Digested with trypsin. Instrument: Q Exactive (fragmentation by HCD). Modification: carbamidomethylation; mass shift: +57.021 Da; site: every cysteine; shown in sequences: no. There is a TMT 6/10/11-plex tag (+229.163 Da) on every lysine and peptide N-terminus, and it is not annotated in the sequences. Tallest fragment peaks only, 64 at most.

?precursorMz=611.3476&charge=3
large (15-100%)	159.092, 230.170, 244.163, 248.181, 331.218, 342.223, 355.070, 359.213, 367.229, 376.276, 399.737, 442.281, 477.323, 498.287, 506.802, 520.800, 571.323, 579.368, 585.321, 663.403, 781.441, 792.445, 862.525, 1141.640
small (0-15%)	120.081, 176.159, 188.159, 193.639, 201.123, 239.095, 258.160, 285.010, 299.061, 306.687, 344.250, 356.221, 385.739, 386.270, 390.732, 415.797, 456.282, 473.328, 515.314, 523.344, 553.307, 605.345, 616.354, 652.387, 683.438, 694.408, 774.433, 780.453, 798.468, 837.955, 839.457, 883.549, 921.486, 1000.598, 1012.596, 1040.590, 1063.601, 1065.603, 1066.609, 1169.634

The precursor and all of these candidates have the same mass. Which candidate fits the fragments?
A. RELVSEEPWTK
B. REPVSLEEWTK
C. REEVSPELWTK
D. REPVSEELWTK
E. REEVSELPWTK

B
The b and y ion matches total 9 for A, 18 for B, 9 for C, 13 for D and 9 for E.

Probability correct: 99%
Peak annotations: 159.09 is immonium W, 193.64 is b1++, 201.12 is internal SL, 230.17 is tag ion, 258.16 is b2++, 306.69 is b3++, 356.22 is b4++, 376.28 is y1+, 386.27 is b1+, 390.73 is b5-H2O++, 399.74 is b5++, 456.28 is b6++, 477.32 is y2+, 498.29 is b2-NH3+, 515.31 is b2+, 520.80 is b7++, 585.32 is b8++, 605.35 is precursor-H2O+++, 663.40 is y3+, 694.41 is b4-NH3+, 774.43 is y4-H2O+, 780.45 is b5-H2O+, 781.44 is b5-NH3+, 792.45 is y4+, 798.47 is b5+, 921.49 is y5+, 1012.60 is a7+, 1040.59 is b7+, 1141.64 is a8+, 1169.63 is b8+